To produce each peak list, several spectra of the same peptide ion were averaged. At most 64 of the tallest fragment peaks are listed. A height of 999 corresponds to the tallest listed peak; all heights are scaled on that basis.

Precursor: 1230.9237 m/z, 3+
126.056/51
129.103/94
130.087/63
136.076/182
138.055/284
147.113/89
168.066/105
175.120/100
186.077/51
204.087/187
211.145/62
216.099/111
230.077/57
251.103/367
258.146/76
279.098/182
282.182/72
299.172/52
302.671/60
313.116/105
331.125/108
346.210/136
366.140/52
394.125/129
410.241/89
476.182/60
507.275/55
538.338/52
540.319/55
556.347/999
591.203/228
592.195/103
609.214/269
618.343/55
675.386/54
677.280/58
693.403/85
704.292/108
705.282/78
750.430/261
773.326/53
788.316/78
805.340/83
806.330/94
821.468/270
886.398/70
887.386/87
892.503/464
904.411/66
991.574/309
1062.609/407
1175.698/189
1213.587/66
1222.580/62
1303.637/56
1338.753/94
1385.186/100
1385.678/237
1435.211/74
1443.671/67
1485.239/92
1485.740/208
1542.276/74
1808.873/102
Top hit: DYDNTLTVYTTRPDTFMGC(+57.02)TYLAVAAGHPLAQK (confidence 0.99)
Mods: carbamidomethylation on C19 | Calculated monoisotopic mass: 3689.7494 Da | Cleavages seen: 18 of 32 | Organism: Escherichia coli | Stretches of unproven order: D1-Y2, N4-T5, T7-V8, T10-R12, P13-T20, P29-L30, A31-Q32
Fragment assignments: y1-H2O = 129.10; y1-NH3 = 130.09; imm Y = 136.08; y1 = 147.11; PL internal = 211.15; NT internal = 216.10; DN internal = 230.08; a2 = 251.10; y2-NH3 = 258.15; b2 = 279.10; PLA internal = 282.18; VAAG internal = 299.17; DNT-H2O internal = 313.12; DNT internal = 331.13; y3 = 346.21; b3 = 394.13; PLAQ internal = 410.24; y5 = 556.35; b5-H2O = 591.20; b5-NH3 = 592.20; b5 = 609.21; y6 = 693.40; b6-H2O = 704.29; b6-NH3 = 705.28; y7 = 750.43; b7-H2O = 805.34; b7-NH3 = 806.33; y8 = 821.47; y9 = 892.50; b8-H2O = 904.41; y10 = 991.57; y11 = 1062.61; y12 = 1175.70; y24^2 = 1303.64; y13 = 1338.75; y25^2 = 1385.19; y25^2 13C = 1385.68; b12 = 1443.67; y27^2 = 1485.24; y27^2 13C = 1485.74

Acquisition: Derived from Escherichia coli. Fragmentation was carried out by HCD.